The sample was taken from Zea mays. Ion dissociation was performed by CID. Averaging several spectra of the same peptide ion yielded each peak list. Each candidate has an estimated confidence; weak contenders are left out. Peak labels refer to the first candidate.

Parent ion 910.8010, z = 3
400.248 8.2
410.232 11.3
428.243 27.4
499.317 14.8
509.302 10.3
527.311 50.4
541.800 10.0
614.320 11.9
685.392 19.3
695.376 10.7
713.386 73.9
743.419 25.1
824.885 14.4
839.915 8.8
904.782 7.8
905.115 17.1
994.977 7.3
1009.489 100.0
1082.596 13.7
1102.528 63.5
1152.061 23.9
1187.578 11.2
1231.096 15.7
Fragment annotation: 400.248 -> a5; 410.232 -> b5-H2O; 428.243 -> b5; 499.317 -> a6; 509.302 -> b6-H2O; 527.311 -> b6; 541.800 -> y10^2+; 685.392 -> a7; 695.376 -> b7-H2O; 713.386 -> b7; 743.419 -> y7; 824.885 -> b16^2+; 904.782 -> precursor-H2O^3+; 905.115 -> precursor-NH3^3+; 1009.489 -> y19^2+; 1082.596 -> y10; 1102.528 -> y20^2+; 1152.061 -> y21^2+; 1187.578 -> y22^2+; 1231.096 -> y23^2+
Match: LGVSAVWPGWGHASENPELPDVLTAK, 90%
Chemical formula: C125H188N32O37 | Cleavages seen: 7 of 25